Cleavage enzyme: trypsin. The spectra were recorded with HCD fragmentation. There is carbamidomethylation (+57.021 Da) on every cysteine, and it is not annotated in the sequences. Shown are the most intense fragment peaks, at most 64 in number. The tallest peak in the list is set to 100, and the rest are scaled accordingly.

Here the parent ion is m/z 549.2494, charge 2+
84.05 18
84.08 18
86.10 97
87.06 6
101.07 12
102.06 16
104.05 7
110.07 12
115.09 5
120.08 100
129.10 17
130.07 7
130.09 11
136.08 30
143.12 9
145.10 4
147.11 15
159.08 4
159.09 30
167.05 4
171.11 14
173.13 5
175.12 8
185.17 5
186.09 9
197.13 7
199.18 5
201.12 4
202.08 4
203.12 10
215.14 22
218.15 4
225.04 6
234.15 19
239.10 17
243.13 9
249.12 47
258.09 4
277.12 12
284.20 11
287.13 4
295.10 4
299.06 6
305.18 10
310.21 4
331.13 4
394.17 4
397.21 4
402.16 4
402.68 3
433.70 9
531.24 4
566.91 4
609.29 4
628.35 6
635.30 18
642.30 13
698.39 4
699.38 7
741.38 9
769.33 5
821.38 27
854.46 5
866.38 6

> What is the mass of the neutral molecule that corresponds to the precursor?
1096.484 Da, calculated as (m/z − 1.00728) × 2.

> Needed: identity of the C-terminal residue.
Lysine, symbol K.

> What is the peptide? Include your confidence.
{"FEWSNEASK": 0.99}

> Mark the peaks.
120.08: immonium F
249.12: a2
159.09: immonium W
821.38: y7
234.15: y2
84.08: immonium K-NH3
635.30: y6
84.05: immonium E-H2O
129.10: y1-H2O
102.06: immonium E
147.11: y1
277.12: b2
130.09: y1-NH3
305.18: y3
87.06: immonium N
331.13: internal-SNE
402.16: internal-SNEA
531.24: y5-NH3
402.68: y7-NH3 2+

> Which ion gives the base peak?
The ion immonium F gives the peak at m/z 120.08; it corresponds to the immonium ion of phenylalanine.